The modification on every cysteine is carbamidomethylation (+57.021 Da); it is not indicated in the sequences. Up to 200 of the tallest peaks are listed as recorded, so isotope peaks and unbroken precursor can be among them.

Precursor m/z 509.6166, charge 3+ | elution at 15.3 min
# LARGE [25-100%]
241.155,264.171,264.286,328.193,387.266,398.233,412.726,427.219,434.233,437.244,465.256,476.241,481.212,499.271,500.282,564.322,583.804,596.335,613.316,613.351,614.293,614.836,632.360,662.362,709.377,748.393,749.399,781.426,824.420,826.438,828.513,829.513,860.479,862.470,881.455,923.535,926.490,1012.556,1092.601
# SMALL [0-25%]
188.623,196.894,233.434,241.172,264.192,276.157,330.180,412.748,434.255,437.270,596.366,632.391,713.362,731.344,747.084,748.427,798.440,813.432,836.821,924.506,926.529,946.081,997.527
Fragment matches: 264.171 b3-H2O | 276.157 y2 | 434.233 y4 | 499.271 y9++ | 632.360 y6 | 860.479 y8 | 997.527 y9
Top candidate: APITFHLDVVSAEK
Chance of being right: 90%
Mods: none; Elemental formula: C70H111N17O21; Mass error: +9.1 ppm; Explained intensity: 19%; Bond coverage: 5 of 13; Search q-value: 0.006; Measured neutral mass: 1525.828 Da; Stretches of unproven order: A1-F5, L7-D8, S11-A12, E13-K14

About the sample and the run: Digestion enzyme: trypsin.